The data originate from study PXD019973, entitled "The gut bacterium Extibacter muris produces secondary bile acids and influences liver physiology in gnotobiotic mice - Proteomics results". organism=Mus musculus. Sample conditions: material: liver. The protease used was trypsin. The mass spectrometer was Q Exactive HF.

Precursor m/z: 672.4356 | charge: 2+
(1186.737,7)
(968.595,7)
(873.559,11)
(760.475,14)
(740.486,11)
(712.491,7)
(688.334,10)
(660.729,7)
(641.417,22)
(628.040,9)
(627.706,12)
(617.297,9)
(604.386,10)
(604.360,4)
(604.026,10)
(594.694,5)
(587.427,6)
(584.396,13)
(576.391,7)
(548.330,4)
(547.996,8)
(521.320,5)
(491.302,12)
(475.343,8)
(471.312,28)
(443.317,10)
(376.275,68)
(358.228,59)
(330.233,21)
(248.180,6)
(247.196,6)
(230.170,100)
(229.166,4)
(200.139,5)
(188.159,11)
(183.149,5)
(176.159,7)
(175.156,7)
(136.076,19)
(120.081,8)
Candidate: [TMT6plex]-QILGVIDK[TMT6plex] (confidence 99%)
Modified residues: a TMT 6/10/11-plex tag on the N-terminus and a TMT 6/10/11-plex tag on K8 | Molecular formula: C56[13C]8H112N12[15N]2O16 | Calculated monoisotopic mass: 1342.8590 Da | Matched intensity: 67% | Backbone bonds with an ion: 7 of 7 | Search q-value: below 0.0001 | Observed mass: 1342.857 Da | Order taken from the database: none
Annotated peaks:
* 230.170 = tag ion
* 330.233 = a1
* 358.228 = b1
* 376.275 = y1
* 443.317 = a2
* 471.312 = b2
* 491.302 = y2
* 584.396 = b3
* 604.386 = y3
* 641.417 = b4
* 712.491 = a5
* 740.486 = b5
* 760.475 = y5
* 873.559 = y6
* 968.595 = b7